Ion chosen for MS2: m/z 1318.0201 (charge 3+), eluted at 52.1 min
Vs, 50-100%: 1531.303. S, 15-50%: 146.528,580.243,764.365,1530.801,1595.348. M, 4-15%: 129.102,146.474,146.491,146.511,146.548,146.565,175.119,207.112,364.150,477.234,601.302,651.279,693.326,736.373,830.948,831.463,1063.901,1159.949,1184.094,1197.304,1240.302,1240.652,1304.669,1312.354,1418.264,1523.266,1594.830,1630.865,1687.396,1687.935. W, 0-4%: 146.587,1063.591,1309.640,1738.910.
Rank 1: AYELCLAKPELLEIGYEIAGDRIEEAIYAPSKVER, probability 90%
Mass error: +1.1 ppm | Bond coverage: 9 of 34 | Taxon: Akkermansia muciniphila | Residues the ladder does not order: A1-E3, P9-L12, E13-D21, R22-E34
Peak annotations: [(175.12, "y1 +R"), (830.95, "y14++"), (1304.67, "y23++"), (1530.80, "y27++"), (1594.83, "y28++ +K"), (364.15, "b3 +AYE"), (477.23, "b4 +L"), (580.24, "b5 +C"), (693.33, "b6 +L"), (764.37, "b7 +A"), (207.11, "a2"), (736.37, "a7"), (1312.35, "p-NH3+++"), (1531.30, "y27++ iso1")]

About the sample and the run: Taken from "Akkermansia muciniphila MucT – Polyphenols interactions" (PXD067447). The sample is from Akkermansia muciniphila ATCC BAA-835. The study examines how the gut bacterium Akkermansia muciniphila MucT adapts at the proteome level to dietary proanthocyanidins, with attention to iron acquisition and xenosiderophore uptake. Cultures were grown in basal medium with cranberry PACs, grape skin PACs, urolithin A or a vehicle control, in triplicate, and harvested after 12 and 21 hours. The sample: strain: MucT (ATCC BAA-835); material: cells; medium: basal medium; treatment: vehicle control; time: 12 h. Peptides were produced with trypsin as the protease. Measured on Orbitrap Exploris 480 (HCD).